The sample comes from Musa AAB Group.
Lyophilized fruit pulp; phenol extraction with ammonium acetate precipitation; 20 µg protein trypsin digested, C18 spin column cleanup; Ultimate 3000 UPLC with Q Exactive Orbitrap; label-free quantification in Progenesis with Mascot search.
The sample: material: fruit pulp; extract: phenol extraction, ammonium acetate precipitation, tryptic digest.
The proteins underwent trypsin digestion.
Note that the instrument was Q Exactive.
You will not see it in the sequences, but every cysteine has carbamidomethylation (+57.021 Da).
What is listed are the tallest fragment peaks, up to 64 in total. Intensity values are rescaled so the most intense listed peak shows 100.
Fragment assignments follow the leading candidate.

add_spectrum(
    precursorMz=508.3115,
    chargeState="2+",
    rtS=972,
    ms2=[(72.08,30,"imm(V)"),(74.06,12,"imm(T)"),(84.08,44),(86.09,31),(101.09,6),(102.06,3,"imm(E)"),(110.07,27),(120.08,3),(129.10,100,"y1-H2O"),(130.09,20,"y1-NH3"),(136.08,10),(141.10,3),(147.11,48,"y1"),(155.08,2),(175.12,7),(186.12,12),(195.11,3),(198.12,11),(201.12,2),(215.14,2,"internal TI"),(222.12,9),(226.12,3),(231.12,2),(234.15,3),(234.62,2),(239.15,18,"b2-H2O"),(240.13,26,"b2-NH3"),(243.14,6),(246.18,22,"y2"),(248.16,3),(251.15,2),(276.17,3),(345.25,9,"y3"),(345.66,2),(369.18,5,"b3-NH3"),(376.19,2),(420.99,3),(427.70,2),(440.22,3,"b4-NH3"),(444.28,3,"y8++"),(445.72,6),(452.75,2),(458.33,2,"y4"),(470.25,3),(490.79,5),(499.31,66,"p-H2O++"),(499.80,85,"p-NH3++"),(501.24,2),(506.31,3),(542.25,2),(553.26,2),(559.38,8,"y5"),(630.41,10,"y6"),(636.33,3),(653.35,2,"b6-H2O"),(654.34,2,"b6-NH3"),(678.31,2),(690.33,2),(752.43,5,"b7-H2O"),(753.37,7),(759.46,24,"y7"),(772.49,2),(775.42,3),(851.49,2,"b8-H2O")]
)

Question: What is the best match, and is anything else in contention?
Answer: QKEATIVVK - 99%

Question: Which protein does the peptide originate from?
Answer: (wild Malaysian banana) hypothetical protein (GSMUA_181570.1, A0A8D7AGM2, Musa acuminata), residues 90 to 98 (shared; other genes: 2).

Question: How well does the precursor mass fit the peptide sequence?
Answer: Referenced to the computed m/z of 508.3109, the error is +1.1 ppm.

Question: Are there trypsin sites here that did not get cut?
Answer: Uncut after K2; total 1.